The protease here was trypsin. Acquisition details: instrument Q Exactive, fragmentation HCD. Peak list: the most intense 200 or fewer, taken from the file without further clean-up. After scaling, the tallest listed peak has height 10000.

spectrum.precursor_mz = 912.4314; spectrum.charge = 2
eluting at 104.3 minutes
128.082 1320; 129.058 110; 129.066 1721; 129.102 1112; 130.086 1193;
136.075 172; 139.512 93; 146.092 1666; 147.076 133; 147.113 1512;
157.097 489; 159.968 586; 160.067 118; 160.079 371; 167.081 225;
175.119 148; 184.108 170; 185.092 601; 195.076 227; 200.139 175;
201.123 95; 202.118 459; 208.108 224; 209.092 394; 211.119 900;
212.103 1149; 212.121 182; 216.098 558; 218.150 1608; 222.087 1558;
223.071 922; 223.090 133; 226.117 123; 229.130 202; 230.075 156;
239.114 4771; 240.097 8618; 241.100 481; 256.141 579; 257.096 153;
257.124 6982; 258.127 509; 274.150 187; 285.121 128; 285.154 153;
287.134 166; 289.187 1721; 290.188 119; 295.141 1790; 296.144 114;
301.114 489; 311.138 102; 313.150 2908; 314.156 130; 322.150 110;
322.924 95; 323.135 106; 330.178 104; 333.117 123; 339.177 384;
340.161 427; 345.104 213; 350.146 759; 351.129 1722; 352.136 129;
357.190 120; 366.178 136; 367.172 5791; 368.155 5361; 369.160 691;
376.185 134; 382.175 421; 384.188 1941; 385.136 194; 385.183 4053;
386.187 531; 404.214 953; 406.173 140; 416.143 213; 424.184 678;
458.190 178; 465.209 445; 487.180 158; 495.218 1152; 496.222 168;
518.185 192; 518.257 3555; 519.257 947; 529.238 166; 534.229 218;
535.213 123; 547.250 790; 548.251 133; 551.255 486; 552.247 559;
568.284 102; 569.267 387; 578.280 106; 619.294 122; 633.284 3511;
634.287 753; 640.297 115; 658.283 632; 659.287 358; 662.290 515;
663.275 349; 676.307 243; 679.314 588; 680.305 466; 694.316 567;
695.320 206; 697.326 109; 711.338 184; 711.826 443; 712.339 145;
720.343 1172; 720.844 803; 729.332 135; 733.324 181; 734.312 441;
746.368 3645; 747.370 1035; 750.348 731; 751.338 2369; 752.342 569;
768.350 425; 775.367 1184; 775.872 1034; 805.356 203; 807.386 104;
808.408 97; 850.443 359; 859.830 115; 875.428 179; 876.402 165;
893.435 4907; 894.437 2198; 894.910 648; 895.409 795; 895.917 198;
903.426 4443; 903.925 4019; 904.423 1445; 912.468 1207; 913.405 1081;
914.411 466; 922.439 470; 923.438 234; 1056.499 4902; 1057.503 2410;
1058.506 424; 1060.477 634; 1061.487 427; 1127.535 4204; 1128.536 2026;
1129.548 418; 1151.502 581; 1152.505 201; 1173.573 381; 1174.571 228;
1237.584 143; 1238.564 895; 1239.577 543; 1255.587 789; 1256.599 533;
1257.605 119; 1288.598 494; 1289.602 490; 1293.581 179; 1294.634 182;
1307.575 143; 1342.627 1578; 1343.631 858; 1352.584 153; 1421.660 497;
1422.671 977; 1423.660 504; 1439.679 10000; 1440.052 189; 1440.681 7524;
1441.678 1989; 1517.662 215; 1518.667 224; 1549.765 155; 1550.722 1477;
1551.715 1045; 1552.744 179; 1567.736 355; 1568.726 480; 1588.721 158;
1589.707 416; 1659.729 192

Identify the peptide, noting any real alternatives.
QQQPSQAYFLDNDAAK (prob. 0.99)

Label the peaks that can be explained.
y1-H2O 129.102, y1-NH3 130.086, Imm-Y 136.075, y1 147.113, int(PS-CO) 157.097, int(PS-H2O) 167.081, int(PS) 185.092, y2-H2O 200.139, y2-NH3 201.123, int(SQ) 216.098, y2 218.150, int(QP) 226.117, a2 229.130, int(DN) 230.075, b2-H2O 239.114, b2-NH3 240.097, b2-NH3 iso1 241.100, b2 257.124, b2 iso1 258.127, int(SQA) 287.134, y3 289.187, y3 iso1 290.188, int(QPS-H2O) 295.141, int(QPS-H2O) iso1 296.144, int(NDA) 301.114, int(YF) 311.138, int(QPS) 313.150, int(QPS) iso1 314.156, int(DND) 345.104, a3 357.190, b3-H2O 367.172, b3-NH3 368.155, b3-NH3 iso1 369.160, int(FLD) 376.185, int(AYF) 382.175, int(PSQA) 384.188, b3 385.183, b3 iso1 386.187, y4 404.214, int(DNDA) 416.143, int(LDND) 458.190, b4-NH3 465.209, y5 518.257, y5 iso1 519.257, int(PSQAY) 547.250, int(PSQAY) iso1 548.251, b5-H2O 551.255, b5 569.267, y11-H2O++ 619.294, y6 633.284, y6 iso1 634.287, b6-H2O 679.314, b6-NH3 680.305, int(PSQAYF) 694.316, int(PSQAYF) iso1 695.320, b6 697.326, y13-H2O++ 711.338, y13-NH3++ 711.826, y13++ 720.343, y13++ iso1 720.844, y7 746.368, y7 iso1 747.370, b7-H2O 750.348, b7-NH3 751.338, b7-NH3 iso1 752.342, y14-H2O++ 775.367, y14-H2O++ iso1 775.872, y8-H2O 875.428, y8-NH3 876.402, y8 893.435, y8 iso1 894.437, precursor-H2O++ 903.426, precursor-H2O++ iso1 903.925, precursor-H2O++ iso2 904.423, y9 1056.499, y9 iso1 1057.503, y9 iso2 1058.506, b9-H2O 1060.477, b9-H2O iso1 1061.487, y10 1127.535, y10 iso1 1128.536, y10 iso2 1129.548, b10-H2O 1173.573, b10-H2O iso1 1174.571, y11-H2O 1237.584, y11-NH3 1238.564, y11-NH3 iso1 1239.577, y11 1255.587, y11 iso1 1256.599, y11 iso2 1257.605, b11-H2O 1288.598, b11-H2O iso1 1289.602, y12 1342.627, y12 iso1 1343.631, y13-H2O 1421.660, y13 1439.679, y13 iso1 1440.681, y13 iso2 1441.678, b13-H2O 1517.662, b13-H2O iso1 1518.667, y14-NH3 1550.722, y14-NH3 iso1 1551.715, y14 1567.736, b15-H2O 1659.729

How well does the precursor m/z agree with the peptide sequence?
The calculated m/z is 912.4316, so the error is -0.2 ppm.

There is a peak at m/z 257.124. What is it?
The signal at m/z 257.124 is annotated b2: the first 2 residues (QQ), charge 1+.

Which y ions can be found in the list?
y1, y2, y3, y4, y5, y6, y7, y8, y9, y10, y11, y12, y13 and y14.